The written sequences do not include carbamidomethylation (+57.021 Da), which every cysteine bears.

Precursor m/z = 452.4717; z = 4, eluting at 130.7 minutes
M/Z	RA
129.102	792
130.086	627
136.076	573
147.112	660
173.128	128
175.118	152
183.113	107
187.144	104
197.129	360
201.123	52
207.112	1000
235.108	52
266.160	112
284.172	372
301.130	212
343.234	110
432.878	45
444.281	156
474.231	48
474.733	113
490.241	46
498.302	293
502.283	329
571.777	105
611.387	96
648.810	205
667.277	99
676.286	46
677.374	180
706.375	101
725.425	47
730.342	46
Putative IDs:
1. LSFYHQGMHFDTPVK, 99%
Calculated mass: 1805.8559 Da
Backbone bonds with an ion: 7 of 14
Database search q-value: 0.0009
Annotated peaks: 147.112 [y1], 343.234 [y3], 444.281 [y4], 706.375 [y6], 648.810 [y11^2], 432.878 [y11^3], 730.342 [y12^2], 201.123 [b2], 129.102 [y1-H2O], 130.086 [y1-NH3], 183.113 [b2-H2O], 173.128 [a2], 136.076 [Y immonium]

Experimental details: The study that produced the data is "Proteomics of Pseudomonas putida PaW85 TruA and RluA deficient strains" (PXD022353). Taxon: Pseudomonas putida KT2440. The sample: strain: PaW85 (KT2440 isogenic); material: whole cells; genotype: truA deletion; medium: M9 glucose + casamino acids; time: mid-log phase. Protein digestion was performed with trypsin. The peptides were measured on LTQ Orbitrap XL.